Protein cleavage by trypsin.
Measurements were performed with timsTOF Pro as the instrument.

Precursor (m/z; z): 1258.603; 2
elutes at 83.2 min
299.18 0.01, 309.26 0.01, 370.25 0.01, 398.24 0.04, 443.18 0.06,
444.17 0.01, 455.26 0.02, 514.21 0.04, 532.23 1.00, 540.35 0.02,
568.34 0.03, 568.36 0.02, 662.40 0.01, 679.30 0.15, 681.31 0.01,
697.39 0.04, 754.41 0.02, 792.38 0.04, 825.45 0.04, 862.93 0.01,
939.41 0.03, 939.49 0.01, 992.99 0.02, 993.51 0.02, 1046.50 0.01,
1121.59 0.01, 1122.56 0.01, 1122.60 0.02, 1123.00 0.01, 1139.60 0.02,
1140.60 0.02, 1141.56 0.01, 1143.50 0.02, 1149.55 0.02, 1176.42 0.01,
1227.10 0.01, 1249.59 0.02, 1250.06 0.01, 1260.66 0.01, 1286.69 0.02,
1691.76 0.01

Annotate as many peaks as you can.
- 532.23: y5
- 679.30: y6 +F
- 792.38: y7 +L
- 939.41: y8 +M[Oxidation]
- 1143.50: y10 +GF
- 1691.76: y15
- 299.18: b3 +NAL
- 398.24: b4 +V
- 455.26: b5 +G
- 568.34: b6 +I
- 697.39: b7 +E
- 754.41: b8 +G
- 825.45: b9 +A
- 939.49: b10 +N
- 1139.60: b12 +SI
- 1286.69: b13 +F
- 514.21: y5-H2O
- 1121.59: b12-H2O
- 540.35: a6
- 1249.59: precursor-H2O++
- 443.18: int(PDTE)
- 1140.60: b12 isotope

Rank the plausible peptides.
NALVGIEGANSIFSGFM[Oxidation]LFPDTEA (confidence 99%)

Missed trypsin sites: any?
No missed cleavages.

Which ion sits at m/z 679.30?
The ion observed at m/z 679.30 is y6. It represents the last 6 residues (FPDTEA), charge 1+.

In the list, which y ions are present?
y5, y6, y7, y8, y10 and y15.

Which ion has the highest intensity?
At m/z 532.23: y5, corresponding to the last 5 residues (PDTEA), charge 1+.